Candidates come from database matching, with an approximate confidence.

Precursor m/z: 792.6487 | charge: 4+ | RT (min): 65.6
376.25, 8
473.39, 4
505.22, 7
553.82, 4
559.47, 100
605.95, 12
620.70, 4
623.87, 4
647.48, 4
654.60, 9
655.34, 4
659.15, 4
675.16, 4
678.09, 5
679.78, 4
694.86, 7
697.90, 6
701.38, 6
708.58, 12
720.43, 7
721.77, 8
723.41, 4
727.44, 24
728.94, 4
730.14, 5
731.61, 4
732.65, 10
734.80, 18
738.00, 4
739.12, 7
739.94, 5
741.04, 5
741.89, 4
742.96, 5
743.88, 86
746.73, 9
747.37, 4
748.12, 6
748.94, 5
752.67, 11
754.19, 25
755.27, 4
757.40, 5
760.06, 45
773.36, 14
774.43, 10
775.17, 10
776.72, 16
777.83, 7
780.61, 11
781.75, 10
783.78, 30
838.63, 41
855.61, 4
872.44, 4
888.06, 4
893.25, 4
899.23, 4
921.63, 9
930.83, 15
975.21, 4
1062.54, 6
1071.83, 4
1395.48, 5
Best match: [TMT6plex]-RNEAFVC[Carbamidomethyl]K[TMT6plex]PDPSPPS[Phospho]PSEEEK[TMT6plex] 0.75 / [TMT6plex]-RNEAFVC[Carbamidomethyl]K[TMT6plex]PDPS[Phospho]PPSPSEEEK[TMT6plex] 0.15 / [TMT6plex]-RNEAFVC[Carbamidomethyl]K[TMT6plex]PDPSPPSPS[Phospho]EEEK[TMT6plex] 0.10
Positional isomers that this scan does not fully resolve.
Taxon: Mus musculus | Precursor neutral mass: 3166.566 Da
Fragment ions, taking the likeliest candidate:
  376.25 y1
  505.22 y2
  1395.48 y10
  746.73 y11 2+
  732.65 b8 2+
  838.63 b10 2+
  559.47 b10 3+
  930.83 b12 2+
  773.36 b16 3+
  605.95 y9-H3PO4 2+
  697.90 y11-H3PO4 2+
  921.63 b12-H2O 2+
  708.58 b15-H3PO4 3+

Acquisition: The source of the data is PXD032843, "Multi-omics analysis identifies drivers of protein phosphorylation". Sample organism: Mus musculus. Experimental condition: strain: Collaborative Cross strains (mixed in multiplex); material: liver; treatment: fasted 6 hours; extract: Fe-NTA phosphopeptide enrichment; multiplexed samples: male and female mice of 58 Collaborative Cross strains plus pooled reference. The peptides come from proteins digested with trypsin. Fragmentation technique: CID. Expect fragment mass errors of up to 0.5 m/z.